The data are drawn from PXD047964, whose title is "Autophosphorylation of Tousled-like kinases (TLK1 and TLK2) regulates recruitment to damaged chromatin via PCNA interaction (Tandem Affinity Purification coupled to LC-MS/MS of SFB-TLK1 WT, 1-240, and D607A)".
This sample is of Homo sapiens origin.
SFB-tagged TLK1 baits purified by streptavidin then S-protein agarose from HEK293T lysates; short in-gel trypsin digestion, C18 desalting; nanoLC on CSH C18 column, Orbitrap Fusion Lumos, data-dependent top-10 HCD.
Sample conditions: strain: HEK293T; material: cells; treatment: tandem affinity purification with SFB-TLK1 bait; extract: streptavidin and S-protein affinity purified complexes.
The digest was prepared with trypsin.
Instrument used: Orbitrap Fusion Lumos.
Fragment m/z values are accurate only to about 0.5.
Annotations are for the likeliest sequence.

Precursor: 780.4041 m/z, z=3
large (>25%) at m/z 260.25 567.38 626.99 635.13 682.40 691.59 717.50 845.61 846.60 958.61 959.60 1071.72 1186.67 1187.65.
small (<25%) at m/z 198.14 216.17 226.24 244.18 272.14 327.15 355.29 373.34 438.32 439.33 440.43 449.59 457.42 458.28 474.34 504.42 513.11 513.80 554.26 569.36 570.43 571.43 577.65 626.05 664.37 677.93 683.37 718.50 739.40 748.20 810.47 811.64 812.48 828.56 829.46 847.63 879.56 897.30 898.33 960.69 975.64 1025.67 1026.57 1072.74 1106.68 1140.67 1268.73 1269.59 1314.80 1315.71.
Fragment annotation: [(260.25, "y2 +LK"), (474.34, "y4 +TI"), (717.50, "y6 +EN"), (845.61, "y7 +Q"), (958.61, "y8 +L"), (1071.72, "y9 +I"), (1186.67, "y10 +D"), (1314.80, "y11 +Q"), (226.24, "b2 +KP"), (567.38, "b5 +FGH"), (682.40, "b6 +N[Deamidated]"), (810.47, "b7 +Q"), (1025.67, "b9 +SQ"), (577.65, "b10(2+) +Q"), (1268.73, "b11 +D"), (635.13, "b11(2+)"), (691.59, "b12(2+) +I"), (748.20, "b13(2+) +L"), (457.42, "y4-NH3"), (828.56, "y7-NH3"), (664.37, "b6-H2O"), (879.56, "b8-H2O"), (626.05, "b11-H2O(2+)"), (198.14, "a2"), (355.29, "b3-H2O or y3-H2O"), (373.34, "y3 or b3"), (718.50, "y6 13C"), (811.64, "b7 13C"), (846.60, "y7 13C"), (959.60, "y8 13C"), (1026.57, "b9 13C"), (1072.74, "y9 13C")]
Suggested sequence: KPFGHN[Deamidated]QSQQDILQENTILK
Assignment confidence: good, 90%
Could also be: KPFGHNQ[Deamidated]SQQDILQENTILK (speculative, 10%)
Positional isomers that this scan does not fully resolve.
Modifications: deamidation on N6
Elemental formula: C102H163N29O34
Matched intensity: 64%
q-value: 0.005
Neutral mass: 2338.190 Da
Residues the ladder does not order: K1-P2, F3-H5, S8-Q9, E15-N16, T17-I18, L19-K20